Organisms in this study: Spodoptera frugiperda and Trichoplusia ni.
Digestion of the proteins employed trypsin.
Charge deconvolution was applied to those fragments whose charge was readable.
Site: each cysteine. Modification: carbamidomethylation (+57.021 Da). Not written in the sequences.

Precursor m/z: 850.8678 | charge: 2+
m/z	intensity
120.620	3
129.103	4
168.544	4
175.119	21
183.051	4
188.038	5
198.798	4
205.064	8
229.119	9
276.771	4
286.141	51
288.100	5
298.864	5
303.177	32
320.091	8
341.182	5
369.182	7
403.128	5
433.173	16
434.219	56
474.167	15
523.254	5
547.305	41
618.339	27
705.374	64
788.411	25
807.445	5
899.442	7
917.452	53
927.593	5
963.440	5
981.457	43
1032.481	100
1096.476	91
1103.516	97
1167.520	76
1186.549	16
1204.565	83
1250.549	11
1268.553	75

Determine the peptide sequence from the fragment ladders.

The precursor ion (m/z 850.8678, charge 2+) has a neutral mass of 1699.721 Da.

The y series is read from the C-terminus and starts from water plus a proton (19.018):
y1 175.119: +156.101 = R
y2 303.177: +128.058 = Q
y3 434.219: +131.042 = M
y4 547.305: +113.086 = L/I
y5 618.339: +71.034 = A
y6 705.374: +87.035 = S
y8 981.457: +276.083 = a mass that would fit E + M(+15.99)
y9 1096.476: +115.019 = D
y10 1167.520: +71.044 = A
y11 1268.553: +101.033 = T
The last y ion falls 432.18 short of MH+, which corresponds to a gap, not read here

The b series goes from the N-terminus, and its starting value is a proton (1.007):
b2 229.119: +228.112 = a mass that would fit D + L/I, or E + V, or M + P
b3 286.141: +57.022 = G
b4 433.173: +147.032 = M(+15.99)

So far the sequence reads [gap 228.112]GM(ox)TAD[gap 276.083]SALMQR, with masses in place of the unread parts. Read L as L or I.

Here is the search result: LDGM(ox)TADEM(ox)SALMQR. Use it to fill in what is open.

LD accounts for the 228.112 gap (calc. 228.111).
EM(ox) accounts for the 276.083 gap (calc. 276.078).
Calculated mass 1699.722 Da; observed 1699.721 Da.

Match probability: 99%
Ions assigned: 175.12 -> y1+; 205.06 -> int(GM(ox)); 229.12 -> b2+; 286.14 -> b3+; 303.18 -> y2+; 320.09 -> int(DGM(ox)); 433.17 -> b4+; 434.22 -> y3+; 547.31 -> y4+; 618.34 -> y5+; 705.37 -> y6+; 788.41 -> y7-CH4SO+; 917.45 -> y8-CH4SO+; 963.44 -> y8-H2O+; 981.46 -> y8+; 1032.48 -> y9-CH4SO+; 1096.48 -> y9+; 1103.52 -> y10-CH4SO+; 1167.52 -> y10+; 1204.57 -> y11-CH4SO+; 1250.55 -> y11-H2O+; 1268.55 -> y11+